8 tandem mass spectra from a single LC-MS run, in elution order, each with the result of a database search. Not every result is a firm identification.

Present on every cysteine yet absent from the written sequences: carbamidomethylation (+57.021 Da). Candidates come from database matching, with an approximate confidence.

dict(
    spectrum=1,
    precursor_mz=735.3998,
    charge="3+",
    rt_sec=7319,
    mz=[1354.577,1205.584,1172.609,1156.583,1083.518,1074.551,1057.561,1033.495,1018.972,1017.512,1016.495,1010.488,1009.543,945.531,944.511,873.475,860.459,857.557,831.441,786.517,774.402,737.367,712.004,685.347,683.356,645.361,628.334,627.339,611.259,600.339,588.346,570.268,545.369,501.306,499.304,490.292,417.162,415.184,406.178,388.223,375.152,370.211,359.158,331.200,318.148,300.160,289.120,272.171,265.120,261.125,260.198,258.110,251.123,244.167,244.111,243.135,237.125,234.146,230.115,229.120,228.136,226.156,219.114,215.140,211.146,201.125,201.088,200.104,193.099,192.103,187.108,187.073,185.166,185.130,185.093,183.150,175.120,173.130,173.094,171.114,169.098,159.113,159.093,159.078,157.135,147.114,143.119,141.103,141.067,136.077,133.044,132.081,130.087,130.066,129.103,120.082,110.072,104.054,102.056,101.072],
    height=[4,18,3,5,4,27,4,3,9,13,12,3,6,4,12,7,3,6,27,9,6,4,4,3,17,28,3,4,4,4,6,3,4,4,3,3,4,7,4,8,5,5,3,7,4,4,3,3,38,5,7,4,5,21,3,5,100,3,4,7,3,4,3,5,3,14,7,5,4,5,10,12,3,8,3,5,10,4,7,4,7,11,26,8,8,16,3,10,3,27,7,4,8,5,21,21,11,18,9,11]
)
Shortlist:
1) KTGEAITAEDIGCAGAITALLK with an M+1 precursor (prob. 0.85)
2) anything else (prob. 0.15)
Assigned peaks: E immonium = 102.056; y(1)-H2O = 129.103; y(1)-NH3 = 130.087; C(cam) immonium = 133.044; y(1) = 147.114; y(2) = 260.198; y(5) = 545.369; b(6) = 600.339; y(8) = 786.517; y(9) = 857.557; b(10) = 1016.495

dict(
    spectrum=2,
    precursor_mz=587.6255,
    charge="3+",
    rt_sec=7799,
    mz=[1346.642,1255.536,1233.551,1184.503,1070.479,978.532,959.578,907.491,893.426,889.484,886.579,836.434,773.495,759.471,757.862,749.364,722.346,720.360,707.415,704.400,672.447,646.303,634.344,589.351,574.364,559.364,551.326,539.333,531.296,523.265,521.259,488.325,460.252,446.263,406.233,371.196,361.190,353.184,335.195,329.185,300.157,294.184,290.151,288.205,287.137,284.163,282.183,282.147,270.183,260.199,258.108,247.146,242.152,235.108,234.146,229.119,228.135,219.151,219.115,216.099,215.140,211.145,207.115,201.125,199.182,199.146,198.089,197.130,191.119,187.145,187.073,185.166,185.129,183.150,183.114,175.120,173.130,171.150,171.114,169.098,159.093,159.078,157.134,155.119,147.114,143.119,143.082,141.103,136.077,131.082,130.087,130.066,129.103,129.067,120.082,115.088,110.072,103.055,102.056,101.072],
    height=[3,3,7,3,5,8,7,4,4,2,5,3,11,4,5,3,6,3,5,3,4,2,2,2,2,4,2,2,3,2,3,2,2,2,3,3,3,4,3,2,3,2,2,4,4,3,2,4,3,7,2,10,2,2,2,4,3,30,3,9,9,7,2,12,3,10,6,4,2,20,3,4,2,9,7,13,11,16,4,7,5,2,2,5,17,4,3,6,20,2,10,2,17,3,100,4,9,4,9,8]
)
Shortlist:
1) FVAPLYTEWADGEIK with a sodium ion in place of a proton (+21.982 Da); the site is not settled (prob. 0.75)
2) anything else (prob. 0.25)
Assigned peaks: E immonium = 102.056; F immonium = 120.082; y(1)-H2O = 129.103; y(1)-NH3 = 130.087; Y immonium = 136.077; y(1) = 147.114; W immonium = 159.093; a(2) = 219.151; b(2) = 247.146; y(2) = 260.199; internal-GEI-H2O = 282.147; internal-APL = 282.183; internal-GEI = 300.157; y(4) = 446.263; y(12)^2+ = 722.346; y(13)^2+ = 757.862; y(9) = 1070.479; y(10) = 1233.551; y(11) = 1346.642

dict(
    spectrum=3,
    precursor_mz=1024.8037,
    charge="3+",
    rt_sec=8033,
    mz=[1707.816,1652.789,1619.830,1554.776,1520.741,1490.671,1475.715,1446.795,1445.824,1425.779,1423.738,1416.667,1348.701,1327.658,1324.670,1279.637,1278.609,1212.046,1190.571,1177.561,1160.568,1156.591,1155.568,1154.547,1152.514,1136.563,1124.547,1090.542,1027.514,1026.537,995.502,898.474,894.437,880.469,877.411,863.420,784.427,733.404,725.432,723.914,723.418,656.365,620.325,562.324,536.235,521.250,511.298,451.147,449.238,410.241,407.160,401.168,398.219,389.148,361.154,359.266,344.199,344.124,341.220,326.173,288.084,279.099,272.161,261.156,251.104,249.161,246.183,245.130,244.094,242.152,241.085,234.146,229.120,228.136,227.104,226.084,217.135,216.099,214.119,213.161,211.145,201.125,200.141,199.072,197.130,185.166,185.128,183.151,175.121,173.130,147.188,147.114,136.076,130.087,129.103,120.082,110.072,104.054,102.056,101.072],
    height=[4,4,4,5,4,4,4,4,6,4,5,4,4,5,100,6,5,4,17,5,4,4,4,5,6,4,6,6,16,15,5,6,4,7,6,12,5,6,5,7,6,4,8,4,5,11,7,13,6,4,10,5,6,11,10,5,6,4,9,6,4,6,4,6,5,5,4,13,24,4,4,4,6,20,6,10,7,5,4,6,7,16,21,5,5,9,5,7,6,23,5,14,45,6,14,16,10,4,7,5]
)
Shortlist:
1) ENYLEDSTSSEFDMVGLEANDTILHNK with an M+1 precursor (prob. 0.90)
Assigned peaks: a(1) = 102.056; M immonium = 104.054; H immonium = 110.072; F immonium = 120.082; y(1)-H2O = 129.103; y(1)-NH3 = 130.087; Y immonium = 136.076; y(1) = 147.114; a(2) = 216.099; b(2)-H2O = 226.084; b(2) = 244.094; y(2) = 261.156; b(3)-H2O = 389.148; y(3) = 398.219; b(3) = 407.160; y(4) = 511.298; y(6) = 725.432; y(10)-H2O = 1136.563; y(21)^2+ = 1154.547; y(22)^2+ = 1212.046; y(12) = 1324.670; y(13) = 1423.738; y(14) = 1554.776; y(15)-NH3 = 1652.789

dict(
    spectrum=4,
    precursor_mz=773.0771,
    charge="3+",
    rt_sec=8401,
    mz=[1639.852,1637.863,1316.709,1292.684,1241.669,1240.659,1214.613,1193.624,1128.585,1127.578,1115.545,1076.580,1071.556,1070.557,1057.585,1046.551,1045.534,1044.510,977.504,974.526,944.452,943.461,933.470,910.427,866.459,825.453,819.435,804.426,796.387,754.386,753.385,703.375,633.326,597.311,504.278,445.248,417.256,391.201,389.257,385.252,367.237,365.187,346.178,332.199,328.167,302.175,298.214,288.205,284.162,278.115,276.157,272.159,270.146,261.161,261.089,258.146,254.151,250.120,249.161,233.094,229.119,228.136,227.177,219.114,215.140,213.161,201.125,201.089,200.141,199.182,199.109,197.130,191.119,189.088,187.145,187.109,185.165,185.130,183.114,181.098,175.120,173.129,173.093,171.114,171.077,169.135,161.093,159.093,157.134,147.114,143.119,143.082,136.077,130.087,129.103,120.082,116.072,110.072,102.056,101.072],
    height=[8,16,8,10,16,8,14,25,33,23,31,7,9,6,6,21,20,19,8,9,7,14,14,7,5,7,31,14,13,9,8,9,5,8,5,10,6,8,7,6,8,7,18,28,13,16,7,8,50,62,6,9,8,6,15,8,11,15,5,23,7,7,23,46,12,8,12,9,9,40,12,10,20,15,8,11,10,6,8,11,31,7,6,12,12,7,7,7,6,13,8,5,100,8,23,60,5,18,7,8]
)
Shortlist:
1) YNITSVPTFVFLETGKEVDR with an M+2 precursor (prob. 0.99)
Assigned peaks: E immonium = 102.056; F immonium = 120.082; Y immonium = 136.077; y(1) = 175.120; a(2) = 250.120; b(2)-NH3 = 261.089; b(2) = 278.115; internal-SVP = 284.162; internal-ITS = 302.175; internal-PTF-H2O = 328.167; internal-PTF = 346.178; b(3) = 391.201; internal-VPTF = 445.248; y(10)^2+ = 597.311; y(6) = 703.375; y(7) = 804.426; y(14)^2+ = 819.435; y(8) = 933.470; y(9) = 1046.551; y(19)^2+ = 1076.580; y(10) = 1193.624; y(11) = 1292.684; y(14) = 1637.863

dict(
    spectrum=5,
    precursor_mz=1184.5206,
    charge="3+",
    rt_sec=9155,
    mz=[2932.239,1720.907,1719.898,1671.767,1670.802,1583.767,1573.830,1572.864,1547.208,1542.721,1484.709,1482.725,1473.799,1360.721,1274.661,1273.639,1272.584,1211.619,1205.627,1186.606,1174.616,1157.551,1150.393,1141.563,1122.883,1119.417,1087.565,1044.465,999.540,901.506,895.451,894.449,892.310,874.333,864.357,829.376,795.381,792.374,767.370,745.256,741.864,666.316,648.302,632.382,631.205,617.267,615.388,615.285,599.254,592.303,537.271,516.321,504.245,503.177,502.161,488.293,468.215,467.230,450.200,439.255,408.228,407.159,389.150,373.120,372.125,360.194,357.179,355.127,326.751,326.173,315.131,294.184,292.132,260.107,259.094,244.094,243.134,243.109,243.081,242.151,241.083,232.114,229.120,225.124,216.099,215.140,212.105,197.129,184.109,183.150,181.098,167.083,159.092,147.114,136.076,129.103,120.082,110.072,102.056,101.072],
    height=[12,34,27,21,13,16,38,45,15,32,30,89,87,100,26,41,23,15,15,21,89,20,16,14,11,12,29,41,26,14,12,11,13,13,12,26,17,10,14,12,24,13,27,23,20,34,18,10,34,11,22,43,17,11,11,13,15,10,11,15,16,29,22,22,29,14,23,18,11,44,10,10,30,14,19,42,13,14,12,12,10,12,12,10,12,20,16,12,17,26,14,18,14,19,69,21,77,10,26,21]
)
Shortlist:
1) QMELDPCDEENFEELSTPIDLSQYEENFK with an M+2 precursor (prob. 0.95)
Assigned peaks: a(1) = 101.072; E immonium = 102.056; F immonium = 120.082; y(1)-H2O = 129.103; Y immonium = 136.076; y(1) = 147.114; a(2) = 232.114; b(2)-NH3 = 243.081; b(2) = 260.107; y(2) = 294.184; internal-LDP = 326.173; b(3)-NH3 = 372.125; internal-DPC = 373.120; b(3) = 389.150; y(3) = 408.228; internal-PIDL = 439.255; internal-PCDE = 502.161; y(4) = 537.271; b(5)-H2O = 599.254; b(5) = 617.267; internal-PCDEE = 631.205; y(5)-H2O = 648.302; y(5) = 666.316; y(12)^2+ = 741.864; internal-PCDEEN = 745.256; y(6) = 829.376; y(8) = 1044.465; y(9) = 1157.551; y(10) = 1272.584; y(12) = 1482.725; y(13) = 1583.767; y(14) = 1670.802

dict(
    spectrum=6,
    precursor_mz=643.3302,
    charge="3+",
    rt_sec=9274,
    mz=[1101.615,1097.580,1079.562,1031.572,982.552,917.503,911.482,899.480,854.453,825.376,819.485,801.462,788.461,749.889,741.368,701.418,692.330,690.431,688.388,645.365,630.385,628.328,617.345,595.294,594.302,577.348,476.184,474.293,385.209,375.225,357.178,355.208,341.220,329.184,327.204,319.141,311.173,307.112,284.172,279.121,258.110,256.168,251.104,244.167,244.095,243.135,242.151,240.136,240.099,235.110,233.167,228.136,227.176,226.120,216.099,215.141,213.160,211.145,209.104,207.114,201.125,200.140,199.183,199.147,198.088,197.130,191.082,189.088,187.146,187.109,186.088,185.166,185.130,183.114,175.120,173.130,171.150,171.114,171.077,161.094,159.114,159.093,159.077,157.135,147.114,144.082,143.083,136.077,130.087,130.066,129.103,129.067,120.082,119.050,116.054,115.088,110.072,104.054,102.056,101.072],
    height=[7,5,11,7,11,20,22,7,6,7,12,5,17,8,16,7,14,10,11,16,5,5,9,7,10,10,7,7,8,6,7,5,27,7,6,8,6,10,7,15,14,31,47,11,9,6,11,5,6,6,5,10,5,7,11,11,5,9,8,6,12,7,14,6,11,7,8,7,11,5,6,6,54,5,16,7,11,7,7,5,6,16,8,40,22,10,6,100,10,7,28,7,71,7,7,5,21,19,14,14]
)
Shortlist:
1) DYNTIIQDYLAYVAHK with an M+1 precursor (prob. 0.85)
2) anything else (prob. 0.15)
Assigned peaks: Q immonium = 101.072; H immonium = 110.072; y(1)-H2O = 129.103; y(1)-NH3 = 130.087; Y immonium = 136.077; y(1) = 147.114; a(2) = 251.104; y(2) = 284.172; internal-NTI-H2O = 311.173; internal-NTI = 329.184; y(3) = 355.208; internal-IQD = 357.178; b(4)-H2O = 476.184; y(10)-H2O^2+ = 595.294; y(5) = 617.345; y(6) = 688.388; y(7) = 801.462; y(9) = 1079.562

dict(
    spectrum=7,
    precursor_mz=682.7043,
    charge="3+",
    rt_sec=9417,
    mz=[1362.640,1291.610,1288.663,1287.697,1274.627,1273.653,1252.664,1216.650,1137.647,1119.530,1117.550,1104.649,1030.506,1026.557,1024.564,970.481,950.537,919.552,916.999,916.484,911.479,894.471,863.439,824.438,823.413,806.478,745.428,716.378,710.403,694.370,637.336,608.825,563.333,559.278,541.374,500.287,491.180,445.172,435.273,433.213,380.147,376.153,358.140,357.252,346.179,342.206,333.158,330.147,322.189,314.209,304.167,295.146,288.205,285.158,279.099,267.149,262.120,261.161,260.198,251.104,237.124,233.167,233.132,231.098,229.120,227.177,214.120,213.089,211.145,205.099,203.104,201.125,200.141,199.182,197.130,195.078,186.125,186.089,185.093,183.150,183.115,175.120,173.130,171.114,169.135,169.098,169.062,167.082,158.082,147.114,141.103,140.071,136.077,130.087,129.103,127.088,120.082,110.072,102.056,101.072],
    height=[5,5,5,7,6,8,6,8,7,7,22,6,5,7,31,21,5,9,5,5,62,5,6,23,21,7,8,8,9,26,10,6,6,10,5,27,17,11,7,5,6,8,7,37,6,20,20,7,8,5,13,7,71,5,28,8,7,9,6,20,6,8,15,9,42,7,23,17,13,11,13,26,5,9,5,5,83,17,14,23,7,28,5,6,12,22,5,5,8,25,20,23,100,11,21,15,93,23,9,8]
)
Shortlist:
1) NVANFIVAHEFFDALPIK with an M+1 precursor (prob. 0.95)
Assigned peaks: E immonium = 102.056; H immonium = 110.072; F immonium = 120.082; y(1)-H2O = 129.103; y(1)-NH3 = 130.087; y(1) = 147.114; a(2) = 186.125; b(2) = 214.120; y(2) = 260.198; b(3)-H2O = 267.149; b(3) = 285.158; internal-ANF = 333.158; y(3) = 357.252; y(5) = 541.374; y(10)^2+ = 608.825; y(8) = 950.537; y(10) = 1216.650

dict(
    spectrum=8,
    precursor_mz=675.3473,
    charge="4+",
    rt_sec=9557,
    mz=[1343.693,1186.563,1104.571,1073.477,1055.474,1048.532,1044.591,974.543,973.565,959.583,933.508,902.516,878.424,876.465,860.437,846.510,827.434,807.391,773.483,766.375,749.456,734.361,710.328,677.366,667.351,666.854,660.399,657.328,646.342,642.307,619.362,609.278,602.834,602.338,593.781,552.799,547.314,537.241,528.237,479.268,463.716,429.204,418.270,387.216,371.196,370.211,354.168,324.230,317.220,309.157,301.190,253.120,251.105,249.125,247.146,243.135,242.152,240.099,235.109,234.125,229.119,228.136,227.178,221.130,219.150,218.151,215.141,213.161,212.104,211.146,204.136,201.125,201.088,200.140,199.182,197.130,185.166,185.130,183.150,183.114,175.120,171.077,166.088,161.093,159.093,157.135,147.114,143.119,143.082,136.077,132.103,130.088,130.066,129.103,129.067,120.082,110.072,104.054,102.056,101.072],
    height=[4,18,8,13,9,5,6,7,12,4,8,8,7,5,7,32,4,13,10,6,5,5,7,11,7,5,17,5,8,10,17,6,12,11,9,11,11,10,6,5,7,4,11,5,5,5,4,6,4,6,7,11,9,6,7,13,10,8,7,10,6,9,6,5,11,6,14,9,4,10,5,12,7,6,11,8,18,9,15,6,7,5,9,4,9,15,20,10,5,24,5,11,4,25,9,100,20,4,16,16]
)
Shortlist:
1) VLNFEDDIASHISHWSNLPFLSR with an M+1 precursor (prob. 0.80)
2) anything else (prob. 0.20)
Assigned peaks: E immonium = 102.056; H immonium = 110.072; F immonium = 120.082; W immonium = 159.093; y(1) = 175.120; a(2) = 185.166; b(2) = 213.161; y(5)-NH3 = 602.338; y(5) = 619.362; y(15)^2+ = 876.465; y(11) = 1343.693

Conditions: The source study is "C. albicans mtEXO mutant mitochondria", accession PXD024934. In terms of species, the sample is from Candida albicans. The study examines how loss of the main mitochondrial RNA-degrading complex (mtEXO) changes the mitochondrial proteome of Candida albicans. Proteins from mitochondria isolated from mutant and control strains were compared by LC-MS/MS. Sample conditions: material: isolated mitochondria; extract: FASP trypsin digest. The digestion used trypsin. For these measurements the instrument was LTQ Orbitrap Elite and fragmentation was done by HCD.